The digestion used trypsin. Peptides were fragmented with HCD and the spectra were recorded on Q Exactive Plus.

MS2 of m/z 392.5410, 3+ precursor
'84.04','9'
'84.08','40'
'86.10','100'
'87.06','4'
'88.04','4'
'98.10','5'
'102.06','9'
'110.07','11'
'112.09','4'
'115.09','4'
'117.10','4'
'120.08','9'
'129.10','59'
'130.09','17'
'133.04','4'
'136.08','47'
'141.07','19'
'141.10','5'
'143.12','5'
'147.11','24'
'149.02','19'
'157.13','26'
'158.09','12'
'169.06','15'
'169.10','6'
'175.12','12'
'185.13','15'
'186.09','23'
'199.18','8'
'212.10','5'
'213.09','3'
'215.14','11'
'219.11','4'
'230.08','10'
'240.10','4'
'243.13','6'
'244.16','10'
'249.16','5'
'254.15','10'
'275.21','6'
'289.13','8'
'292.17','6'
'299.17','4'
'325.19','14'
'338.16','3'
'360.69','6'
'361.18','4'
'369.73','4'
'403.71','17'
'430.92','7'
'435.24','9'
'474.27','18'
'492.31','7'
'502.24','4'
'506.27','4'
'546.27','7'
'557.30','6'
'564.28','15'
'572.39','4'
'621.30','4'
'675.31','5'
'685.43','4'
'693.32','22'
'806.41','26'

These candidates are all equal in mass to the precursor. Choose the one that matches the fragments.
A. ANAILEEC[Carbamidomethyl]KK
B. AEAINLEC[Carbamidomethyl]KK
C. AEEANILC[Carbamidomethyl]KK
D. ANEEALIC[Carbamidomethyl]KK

Option: A; peptide: ANAILEEC[Carbamidomethyl]KK.

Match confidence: 99%
Fragment annotation: 147.11 [y1] | 275.21 [y2] | 435.24 [y3] | 564.28 [y4] | 693.32 [y5] | 806.41 [y6] | 403.71 [y6++] | 186.09 [b2] | 129.10 [y1-H2O] | 130.09 [y1-NH3] | 546.27 [y4-H2O] | 675.31 [y5-H2O] | 338.16 [y5-H2O++] | 169.06 [b2-NH3] | 240.10 [b3-NH3] | 158.09 [a2] | 299.17 [internal NAI] | 84.04 [Imm-E-H2O] | 84.08 [Imm-K-NH3] | 86.10 [Imm-L/I] | 87.06 [Imm-N] | 102.06 [Imm-E] | 133.04 [Imm-C(cam)]